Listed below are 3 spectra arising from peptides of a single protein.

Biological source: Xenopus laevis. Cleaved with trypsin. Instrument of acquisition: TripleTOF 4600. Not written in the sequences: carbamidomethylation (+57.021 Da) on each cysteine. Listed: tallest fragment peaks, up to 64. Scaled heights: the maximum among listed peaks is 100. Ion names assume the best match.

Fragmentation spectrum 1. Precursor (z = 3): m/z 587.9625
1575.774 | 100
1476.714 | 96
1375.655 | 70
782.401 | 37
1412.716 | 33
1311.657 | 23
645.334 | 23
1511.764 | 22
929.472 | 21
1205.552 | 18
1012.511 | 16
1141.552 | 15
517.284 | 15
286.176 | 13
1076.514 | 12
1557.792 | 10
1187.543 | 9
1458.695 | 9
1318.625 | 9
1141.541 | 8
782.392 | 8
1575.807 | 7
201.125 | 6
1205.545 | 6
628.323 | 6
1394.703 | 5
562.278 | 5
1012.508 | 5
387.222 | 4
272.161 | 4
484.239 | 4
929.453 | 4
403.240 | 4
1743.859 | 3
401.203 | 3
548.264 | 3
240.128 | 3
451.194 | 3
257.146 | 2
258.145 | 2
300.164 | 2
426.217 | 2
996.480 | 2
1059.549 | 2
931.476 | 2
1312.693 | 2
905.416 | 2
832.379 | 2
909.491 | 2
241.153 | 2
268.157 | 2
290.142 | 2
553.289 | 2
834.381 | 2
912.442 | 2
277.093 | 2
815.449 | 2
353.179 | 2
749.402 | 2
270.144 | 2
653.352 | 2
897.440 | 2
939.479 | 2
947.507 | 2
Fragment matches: {"y(2) +DR": 290.14, "y(5) +QNL": 645.33, "y(6) +H": 782.39, "y(7) +F": 929.45, "y(8) +M(ox)": 1076.51, "y(9) +E": 1205.55, "y(10) +I": 1318.63, "y(11) +G": 1375.66, "y(12) +T": 1476.71, "y(13) +V": 1575.77, "b(3) +SVV": 286.18, "b(4) +T": 387.22, "y(7)-17": 912.44, "y(9)-64": 1141.54, "y(9)-18": 1187.54, "y(11)-64": 1311.66, "y(12)-18": 1458.70, "y(13)-64": 1511.76, "internal-VT": 201.13, "internal-VTG": 258.15, "internal-TGI": 272.16, "internal-TGIE": 401.20}
Candidate: SVVTGIEM(ox)FHQNLDR
Assignment confidence: secure, 99%

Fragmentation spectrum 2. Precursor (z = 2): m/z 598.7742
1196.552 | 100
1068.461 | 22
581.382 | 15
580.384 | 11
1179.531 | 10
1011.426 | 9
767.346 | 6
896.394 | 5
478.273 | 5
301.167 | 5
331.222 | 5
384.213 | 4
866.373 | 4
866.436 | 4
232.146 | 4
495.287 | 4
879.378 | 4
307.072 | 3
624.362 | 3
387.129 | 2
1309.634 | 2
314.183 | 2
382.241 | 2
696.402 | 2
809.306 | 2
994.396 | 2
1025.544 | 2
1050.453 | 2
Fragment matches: {"y(4)": 478.27, "y(6) +CE": 767.35, "y(7) +E": 896.39, "y(8) +D": 1011.43, "y(9) +G": 1068.46, "y(3)-17": 314.18, "y(7)-17": 879.38, "y(8)-17": 994.40}
Candidate: KGDECEFVGR
Assignment confidence: secure, 99%

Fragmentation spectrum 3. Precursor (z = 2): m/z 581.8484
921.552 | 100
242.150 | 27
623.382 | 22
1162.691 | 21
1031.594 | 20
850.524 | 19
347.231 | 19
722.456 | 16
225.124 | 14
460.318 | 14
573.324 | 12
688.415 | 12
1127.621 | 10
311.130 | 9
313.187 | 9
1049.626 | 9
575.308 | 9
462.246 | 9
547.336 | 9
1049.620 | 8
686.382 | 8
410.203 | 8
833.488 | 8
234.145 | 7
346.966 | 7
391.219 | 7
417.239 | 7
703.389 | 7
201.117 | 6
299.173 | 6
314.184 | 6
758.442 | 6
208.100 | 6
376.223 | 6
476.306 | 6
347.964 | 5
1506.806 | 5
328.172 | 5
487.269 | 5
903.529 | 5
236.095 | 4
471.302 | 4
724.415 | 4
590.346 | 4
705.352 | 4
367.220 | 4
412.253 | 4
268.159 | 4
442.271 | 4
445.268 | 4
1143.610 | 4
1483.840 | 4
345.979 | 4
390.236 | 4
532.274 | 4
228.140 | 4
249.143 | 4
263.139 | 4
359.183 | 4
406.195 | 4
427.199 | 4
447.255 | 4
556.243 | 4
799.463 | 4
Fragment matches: {"y(2) +SK": 234.15, "y(3) +L": 347.23, "y(4) +I": 460.32, "y(5) +Y": 623.38, "y(6) +V": 722.46, "y(7) +Q": 850.52, "y(8) +A": 921.55, "y(9) +Q": 1049.62, "b(2) +IQ": 242.15, "b(3) +A": 313.19, "b(6) +QVY": 703.39, "y(7)-17": 833.49, "y(7)-17^2+": 417.24, "y(8)-18": 903.53, "y(9)-18": 1031.59, "b(2)-17": 225.12, "precursor-17^2+": 573.32, "precursor": 1162.69, "internal-VY": 263.14, "internal-AQV": 299.17, "internal-VYI": 376.22}
Candidate: IQAQVYILSK
Assignment confidence: secure, 99%

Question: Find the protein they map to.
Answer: Elongation factor Tu (LOC108704215, A0A8J1LYE7).

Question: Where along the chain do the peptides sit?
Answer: KGDECEFVGR (286-295), SVVTGIEMFHQNLDR (301-315), IQAQVYILSK (352-361).

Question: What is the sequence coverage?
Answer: They cover 35 of 452 residues (8%).